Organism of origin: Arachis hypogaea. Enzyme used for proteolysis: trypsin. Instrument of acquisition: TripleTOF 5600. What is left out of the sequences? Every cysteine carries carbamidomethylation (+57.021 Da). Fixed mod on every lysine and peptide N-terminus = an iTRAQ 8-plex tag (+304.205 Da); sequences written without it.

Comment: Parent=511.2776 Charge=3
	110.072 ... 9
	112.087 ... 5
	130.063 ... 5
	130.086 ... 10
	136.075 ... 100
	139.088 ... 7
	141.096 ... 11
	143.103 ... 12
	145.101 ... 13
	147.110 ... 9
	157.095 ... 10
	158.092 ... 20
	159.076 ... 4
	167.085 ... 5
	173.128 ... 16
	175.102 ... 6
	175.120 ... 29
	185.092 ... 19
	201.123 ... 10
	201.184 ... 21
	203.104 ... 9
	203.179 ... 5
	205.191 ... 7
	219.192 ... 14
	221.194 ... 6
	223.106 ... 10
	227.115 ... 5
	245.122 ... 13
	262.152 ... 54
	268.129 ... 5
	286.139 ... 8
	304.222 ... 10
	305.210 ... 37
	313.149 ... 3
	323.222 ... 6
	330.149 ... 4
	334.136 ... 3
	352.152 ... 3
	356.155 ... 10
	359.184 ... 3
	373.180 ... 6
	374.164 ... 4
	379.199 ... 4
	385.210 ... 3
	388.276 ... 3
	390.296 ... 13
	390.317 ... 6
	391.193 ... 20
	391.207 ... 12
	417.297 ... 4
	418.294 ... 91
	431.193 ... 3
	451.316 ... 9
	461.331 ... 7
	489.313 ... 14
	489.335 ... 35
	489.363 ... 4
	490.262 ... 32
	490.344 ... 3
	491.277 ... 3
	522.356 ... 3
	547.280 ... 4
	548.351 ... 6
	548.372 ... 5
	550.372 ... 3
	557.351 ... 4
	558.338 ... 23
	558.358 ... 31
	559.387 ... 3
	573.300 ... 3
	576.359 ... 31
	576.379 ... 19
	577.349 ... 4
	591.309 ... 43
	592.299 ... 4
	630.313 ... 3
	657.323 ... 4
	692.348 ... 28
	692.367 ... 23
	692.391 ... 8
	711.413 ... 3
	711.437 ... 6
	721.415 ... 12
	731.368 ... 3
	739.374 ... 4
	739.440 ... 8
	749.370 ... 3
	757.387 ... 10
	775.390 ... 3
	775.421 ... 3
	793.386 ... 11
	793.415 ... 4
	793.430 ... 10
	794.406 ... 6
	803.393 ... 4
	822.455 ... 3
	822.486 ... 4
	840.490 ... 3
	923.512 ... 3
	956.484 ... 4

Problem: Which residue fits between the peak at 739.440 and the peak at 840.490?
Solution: The match is threonine (T): gap 101.050, residue mass 101.048.

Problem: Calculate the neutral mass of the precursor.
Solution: Multiplying (m/z − 1.00728) by 3 gives a neutral mass of 1530.811 Da.

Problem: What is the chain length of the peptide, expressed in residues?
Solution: The peptide is 11 residues long.

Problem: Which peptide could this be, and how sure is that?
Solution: LASYTTTVESR, confident

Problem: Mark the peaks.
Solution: imm. R-17 112.087, imm. Y 136.075, y1-17 158.092, int AS 159.076, int TV-28 173.128, y1 175.120, int TT-18 185.092, int TV 201.123, int TT 203.104, y2-17 245.122, y2 262.152, int SYT 352.152, y3-18 373.180, y3-17 374.164, a1 390.296, y3 391.193, b1 418.294, a2 461.331, b2 489.335, y4 490.262, a3 548.372, b3-18 558.358, y5-18 573.300, b3 576.359, y5 591.309, y6 692.348, a4 711.437, b4-18 721.415, b4 739.440, y7-18 775.390, y7 793.415, b5-18 822.455, b5 840.490, b6-18 923.512, y8 956.484

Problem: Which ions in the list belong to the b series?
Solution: b1, b2, b3, b4 and b5.

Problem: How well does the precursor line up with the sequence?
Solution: The mass error is -5.7 ppm, as the calculated m/z is 511.2805.